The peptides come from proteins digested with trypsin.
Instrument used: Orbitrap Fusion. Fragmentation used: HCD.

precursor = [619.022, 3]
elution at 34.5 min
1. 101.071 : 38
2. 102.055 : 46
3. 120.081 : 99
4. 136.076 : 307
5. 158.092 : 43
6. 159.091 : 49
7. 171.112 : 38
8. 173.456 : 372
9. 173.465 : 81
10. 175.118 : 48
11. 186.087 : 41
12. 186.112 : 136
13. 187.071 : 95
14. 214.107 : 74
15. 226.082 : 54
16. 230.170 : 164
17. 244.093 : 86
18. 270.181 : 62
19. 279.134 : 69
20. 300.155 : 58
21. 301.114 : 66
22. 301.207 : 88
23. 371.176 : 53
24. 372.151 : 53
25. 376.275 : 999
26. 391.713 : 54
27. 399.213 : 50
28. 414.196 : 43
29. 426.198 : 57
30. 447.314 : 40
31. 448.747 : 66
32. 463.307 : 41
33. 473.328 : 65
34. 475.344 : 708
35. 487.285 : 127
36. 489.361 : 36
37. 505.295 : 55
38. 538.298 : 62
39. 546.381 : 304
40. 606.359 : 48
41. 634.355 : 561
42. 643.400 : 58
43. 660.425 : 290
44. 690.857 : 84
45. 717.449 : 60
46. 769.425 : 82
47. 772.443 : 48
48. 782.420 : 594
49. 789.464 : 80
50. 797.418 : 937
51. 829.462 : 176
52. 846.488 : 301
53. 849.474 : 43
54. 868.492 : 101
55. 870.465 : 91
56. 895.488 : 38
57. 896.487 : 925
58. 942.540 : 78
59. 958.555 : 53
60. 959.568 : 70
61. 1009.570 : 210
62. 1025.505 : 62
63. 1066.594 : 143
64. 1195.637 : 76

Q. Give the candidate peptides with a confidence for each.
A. [TMT6plex]-AWFYVLGENAVK[TMT6plex] (0.99)

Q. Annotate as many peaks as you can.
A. 376.275 [y1], 475.344 [y2], 546.381 [y3], 660.425 [y4], 789.464 [y5], 846.488 [y6], 959.568 [y7], 301.207 [b1], 487.285 [b2], 634.355 [b3], 797.418 [b4], 896.487 [b5], 1009.570 [b6], 1066.594 [b7], 1195.637 [b8], 643.400 [y4-NH3], 772.443 [y5-NH3], 829.462 [y6-NH3], 942.540 [y7-NH3], 606.359 [a3], 769.425 [a4], 868.492 [a5], 158.092 [int. NA-CO], 171.112 [int. LG], 186.087 [int. NA], 187.071 [int. GE], 226.082 [int. EN-H2O], 244.093 [int. EN], 270.181 [int. VLG], 300.155 [int. LGE], 301.114 [int. GEN], 372.151 [int. GENA], 414.196 [int. LGEN], 102.055 [imm(E)], 120.081 [imm(F)], 136.076 [imm(Y)], 159.091 [imm(W)], 230.170 [intact tag]